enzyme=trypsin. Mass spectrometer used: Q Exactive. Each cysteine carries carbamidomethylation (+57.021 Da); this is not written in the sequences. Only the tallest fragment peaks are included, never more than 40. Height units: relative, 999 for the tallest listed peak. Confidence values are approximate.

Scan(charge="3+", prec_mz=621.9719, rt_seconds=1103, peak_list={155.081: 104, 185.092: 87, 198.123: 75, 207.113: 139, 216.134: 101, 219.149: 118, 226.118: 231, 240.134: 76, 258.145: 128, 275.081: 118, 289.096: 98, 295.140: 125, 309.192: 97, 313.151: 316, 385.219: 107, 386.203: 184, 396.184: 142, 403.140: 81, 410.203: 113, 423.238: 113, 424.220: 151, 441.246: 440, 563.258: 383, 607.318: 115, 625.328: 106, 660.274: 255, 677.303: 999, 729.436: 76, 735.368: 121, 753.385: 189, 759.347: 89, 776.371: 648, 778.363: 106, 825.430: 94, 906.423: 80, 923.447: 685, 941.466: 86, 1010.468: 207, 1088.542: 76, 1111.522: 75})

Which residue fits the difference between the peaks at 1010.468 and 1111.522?
The residue mass of threonine (T) is 101.048, which matches the gap of 101.054.

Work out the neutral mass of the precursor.
From (m/z − 1.00728) × 3 we get 1862.894 Da.

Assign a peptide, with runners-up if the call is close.
KSPGAPSQTSFVNCQQK (0.99)

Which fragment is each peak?
155.081 (PG internal); 185.092 (SP internal); 198.123 (b2-H2O+); 216.134 (b2+); 226.118 (PGA internal); 258.145 (y2-NH3+); 275.081 (NC internal); 289.096 (CQ internal); 295.140 (PSQ-H2O internal); 313.151 (PSQ internal); 385.219 (y3-H2O+); 386.203 (y3-NH3+); 403.140 (NCQ internal); 410.203 (PGAPS internal); 423.238 (b5-H2O+); 424.220 (b5-NH3+); 441.246 (b5+); 563.258 (y4+); 607.318 (b7-H2O+); 625.328 (b7+); 660.274 (y5-NH3+); 677.303 (y5+); 735.368 (b8-H2O+); 753.385 (b8+); 759.347 (y6-NH3+); 776.371 (y6+); 906.423 (y7-NH3+); 923.447 (y7+); 941.466 (b10+); 1010.468 (y8+); 1088.542 (b11+); 1111.522 (y9+)

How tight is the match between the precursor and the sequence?
Calculated m/z 621.9721 implies an error of -0.3 ppm.

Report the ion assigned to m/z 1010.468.
The peak at m/z 1010.468 is the ion y8+, which here means the last 8 residues (SFVNCQQK), charge 1+.